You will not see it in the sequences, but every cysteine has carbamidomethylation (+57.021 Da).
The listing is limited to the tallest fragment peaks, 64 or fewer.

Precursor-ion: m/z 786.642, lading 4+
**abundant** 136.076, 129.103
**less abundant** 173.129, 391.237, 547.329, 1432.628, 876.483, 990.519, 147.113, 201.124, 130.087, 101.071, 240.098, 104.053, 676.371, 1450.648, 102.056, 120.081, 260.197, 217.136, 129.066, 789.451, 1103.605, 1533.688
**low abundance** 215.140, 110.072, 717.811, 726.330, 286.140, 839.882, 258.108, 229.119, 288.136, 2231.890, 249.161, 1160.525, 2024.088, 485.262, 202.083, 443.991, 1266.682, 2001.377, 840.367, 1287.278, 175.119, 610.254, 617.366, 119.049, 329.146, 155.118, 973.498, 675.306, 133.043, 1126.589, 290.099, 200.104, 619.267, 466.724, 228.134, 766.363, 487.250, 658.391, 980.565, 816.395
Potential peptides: {"KNDKNSESDSMITVEQAYLNSIEGVMIK": "secure"}
Modifications: none
Formula: C132H219N35O49S2
Theoretical neutral mass: 3142.5162 Da
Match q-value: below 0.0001
Protein match: HEAT repeat domain-containing protein (HMPREF9195_01524, A0AA87NPX7)
Position in protein: 30-57
Observed mass: 3142.539 Da
Peak identities: {"101.071": "imm(Q)", "102.056": "imm(E)", "104.053": "imm(M)", "129.103": "y1-H2O", "130.087": "y1-NH3", "136.076": "imm(Y)", "147.113": "y1", "173.129": "int. TV-CO", "200.104": "int. QA", "201.124": "int. TV", "202.083": "int. NS", "215.140": "int. IT", "228.134": "int. LN", "229.119": "int. VE", "240.098": "int. EQ-H2O", "258.108": "int. EQ", "260.197": "y2", "286.140": "int. EGV", "288.136": "int. GVM", "290.099": "int. SDS", "329.146": "int. EQA", "391.237": "y3", "487.250": "y9-NH3^2", "547.329": "y5", "610.254": "b11-NH3^2", "675.306": "b12^2", "676.371": "y6", "766.363": "b14-H2O^2", "789.451": "y7", "816.395": "b7", "839.882": "b15^2", "876.483": "y8", "973.498": "y9-NH3", "990.519": "y9", "1103.605": "y10", "1266.682": "y11", "1432.628": "b13-H2O", "1450.648": "b13"}

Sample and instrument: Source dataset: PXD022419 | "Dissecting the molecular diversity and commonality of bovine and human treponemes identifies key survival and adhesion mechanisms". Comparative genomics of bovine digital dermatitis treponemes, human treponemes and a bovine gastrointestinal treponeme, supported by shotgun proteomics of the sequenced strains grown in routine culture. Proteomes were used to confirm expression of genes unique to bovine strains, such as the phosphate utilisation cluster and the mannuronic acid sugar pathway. Sample conditions: material: cell pellet. Protease for the digest: trypsin. Which instrument? Q Exactive.